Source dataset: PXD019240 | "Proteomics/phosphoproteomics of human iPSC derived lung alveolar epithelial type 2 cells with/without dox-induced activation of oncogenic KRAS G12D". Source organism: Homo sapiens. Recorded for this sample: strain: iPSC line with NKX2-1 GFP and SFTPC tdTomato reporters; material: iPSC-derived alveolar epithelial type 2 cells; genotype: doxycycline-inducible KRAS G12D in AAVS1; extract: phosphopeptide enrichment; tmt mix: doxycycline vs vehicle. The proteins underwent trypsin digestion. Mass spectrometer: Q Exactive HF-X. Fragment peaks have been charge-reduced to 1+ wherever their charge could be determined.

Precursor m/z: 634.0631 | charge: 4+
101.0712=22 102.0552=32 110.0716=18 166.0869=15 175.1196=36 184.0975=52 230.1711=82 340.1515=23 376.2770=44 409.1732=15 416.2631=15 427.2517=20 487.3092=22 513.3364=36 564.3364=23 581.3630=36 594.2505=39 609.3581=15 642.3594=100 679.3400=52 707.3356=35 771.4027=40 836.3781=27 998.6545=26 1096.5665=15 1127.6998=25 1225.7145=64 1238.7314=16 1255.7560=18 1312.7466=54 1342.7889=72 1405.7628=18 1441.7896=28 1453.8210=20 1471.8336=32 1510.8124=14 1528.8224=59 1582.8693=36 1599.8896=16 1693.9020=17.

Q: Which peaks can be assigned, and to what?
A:
* 376.28 = y1
* 513.34 = y2
* 998.65 = y4
* 1127.70 = y5
* 1255.76 = y6
* 1342.79 = y7
* 1471.83 = y8
* 1599.89 = y9
* 1238.73 = y6-NH3
* 1453.82 = y8-H2O
* 1582.87 = y9-NH3
* 427.25 = b2-H3PO4
* 594.25 = b3-H3PO4
* 707.34 = b4-H3PO4
* 836.38 = b5-H3PO4
* 101.07 = imm. Q
* 102.06 = imm. E
* 110.07 = imm. H
* 230.17 = tag ion

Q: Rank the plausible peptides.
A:
1. [+229.1629]-S[+79.9663]QS[+79.9663]IEQESQEK[+229.1629]QHK[+229.1629] (0.99)

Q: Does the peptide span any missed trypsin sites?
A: 1 skipped, after K11.

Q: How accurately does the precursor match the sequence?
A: Against the calculated m/z of 634.0631, the error is +0.1 ppm.